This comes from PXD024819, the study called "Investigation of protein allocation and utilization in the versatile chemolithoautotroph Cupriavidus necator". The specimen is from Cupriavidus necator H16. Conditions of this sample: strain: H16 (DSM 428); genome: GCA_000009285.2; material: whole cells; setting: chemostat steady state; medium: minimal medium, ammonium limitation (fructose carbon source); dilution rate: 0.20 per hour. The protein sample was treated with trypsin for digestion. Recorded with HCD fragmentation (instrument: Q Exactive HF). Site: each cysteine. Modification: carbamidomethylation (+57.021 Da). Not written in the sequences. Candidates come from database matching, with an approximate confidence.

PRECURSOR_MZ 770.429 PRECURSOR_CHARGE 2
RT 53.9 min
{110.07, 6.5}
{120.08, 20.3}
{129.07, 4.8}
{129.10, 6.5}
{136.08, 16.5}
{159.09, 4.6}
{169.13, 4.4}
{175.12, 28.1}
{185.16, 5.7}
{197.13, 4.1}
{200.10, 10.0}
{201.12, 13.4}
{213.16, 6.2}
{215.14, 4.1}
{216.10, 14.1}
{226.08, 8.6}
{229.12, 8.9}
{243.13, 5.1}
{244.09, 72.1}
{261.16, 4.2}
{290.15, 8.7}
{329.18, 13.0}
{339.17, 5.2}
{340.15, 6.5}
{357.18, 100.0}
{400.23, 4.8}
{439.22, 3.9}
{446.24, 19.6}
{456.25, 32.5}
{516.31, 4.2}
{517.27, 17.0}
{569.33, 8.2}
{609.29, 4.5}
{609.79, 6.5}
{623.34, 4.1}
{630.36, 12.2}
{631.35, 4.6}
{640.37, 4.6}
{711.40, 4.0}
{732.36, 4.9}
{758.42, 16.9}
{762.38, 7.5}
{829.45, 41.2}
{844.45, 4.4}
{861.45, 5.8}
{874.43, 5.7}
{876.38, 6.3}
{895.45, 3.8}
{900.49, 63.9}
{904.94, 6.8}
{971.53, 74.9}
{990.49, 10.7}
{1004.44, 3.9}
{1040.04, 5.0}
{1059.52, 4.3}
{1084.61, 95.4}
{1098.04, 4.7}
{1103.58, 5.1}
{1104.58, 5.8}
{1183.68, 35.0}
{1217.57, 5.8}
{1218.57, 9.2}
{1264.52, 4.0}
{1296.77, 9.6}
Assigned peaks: 175.12 (y1 +R); 290.15 (y2 +D); 446.24 (y4 +GV); 517.27 (y5 +A); 630.36 (y6 +I); 758.42 (y7 +Q); 829.45 (y8 +A); 900.49 (y9 +A); 971.53 (y10 +A); 1084.61 (y11 +L); 1183.68 (y12 +V); 1296.77 (y13 +L); 244.09 (b2 +NE); 357.18 (b3 +L); 456.25 (b4 +V); 569.33 (b5 +L); 640.37 (b6 +A); 711.40 (b7 +A); 226.08 (b2-H2O); 339.17 (b3-H2O); 340.15 (b3-NH3); 439.22 (b4-NH3); 623.34 (b6-NH3); 216.10 (a2); 329.18 (a3); 129.07 (AG internal); 185.16 (LV-CO internal); 200.10 (AQ internal); 213.16 (LV internal); 215.14 (EL-CO internal); 243.13 (EL internal)
Sequences that fit:
  NELVLAAAQIAGVDR (high, 99%)
Elemental formula: C66H114N20O22; Monoisotopic mass: 1538.8417 Da; Backbone bonds with an ion: 12 of 14; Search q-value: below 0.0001; From protein: Histidinol dehydrogenase (hisD, Q0K687); Species: Cupriavidus necator; Precursor neutral mass: 1538.843 Da